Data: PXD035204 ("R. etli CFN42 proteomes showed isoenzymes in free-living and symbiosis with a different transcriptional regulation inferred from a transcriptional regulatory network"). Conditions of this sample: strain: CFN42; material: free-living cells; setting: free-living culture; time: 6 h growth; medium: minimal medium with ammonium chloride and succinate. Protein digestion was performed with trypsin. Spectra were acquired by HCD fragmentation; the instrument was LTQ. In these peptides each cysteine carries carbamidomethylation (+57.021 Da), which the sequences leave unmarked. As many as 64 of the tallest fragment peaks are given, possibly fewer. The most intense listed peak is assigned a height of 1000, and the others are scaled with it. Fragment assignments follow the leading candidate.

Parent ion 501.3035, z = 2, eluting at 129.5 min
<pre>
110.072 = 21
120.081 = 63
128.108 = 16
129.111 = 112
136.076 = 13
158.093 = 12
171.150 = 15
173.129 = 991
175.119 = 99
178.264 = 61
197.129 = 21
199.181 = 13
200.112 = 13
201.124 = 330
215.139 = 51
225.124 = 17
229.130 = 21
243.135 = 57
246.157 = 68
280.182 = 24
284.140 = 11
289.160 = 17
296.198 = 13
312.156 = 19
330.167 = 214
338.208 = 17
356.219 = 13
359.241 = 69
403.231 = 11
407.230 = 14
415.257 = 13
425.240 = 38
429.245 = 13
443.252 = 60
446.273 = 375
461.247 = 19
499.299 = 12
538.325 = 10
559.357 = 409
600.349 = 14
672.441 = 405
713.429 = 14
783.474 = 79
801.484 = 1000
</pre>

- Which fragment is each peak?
  175.119 y1 +R | 246.157 y2 +A | 359.241 y3 +L | 446.273 y4 +S | 559.357 y5 +L | 280.182 y5^2 | 672.441 y6 +L | 801.484 y7 +E | 201.124 b2 +SI | 330.167 b3 +E | 443.252 b4 +L | 158.093 y1-17 | 229.130 y2-17 | 429.245 y4-17 | 783.474 y7-18 | 312.156 b3-18 | 425.240 b4-18 | 538.325 b5-18 | 173.129 a2 | 415.257 a4 | 215.139 internal IE-28 | 225.124 internal IE-18 | 243.135 internal IE | 338.208 internal IEL-18 | 356.219 internal IEL

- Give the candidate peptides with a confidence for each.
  {"SIELLSLAR": "99%"}

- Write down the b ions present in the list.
  b2, b3 and b4.

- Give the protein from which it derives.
  Flagellin synthesis regulator protein (flaF, Q2KCD8), residues 28 to 36.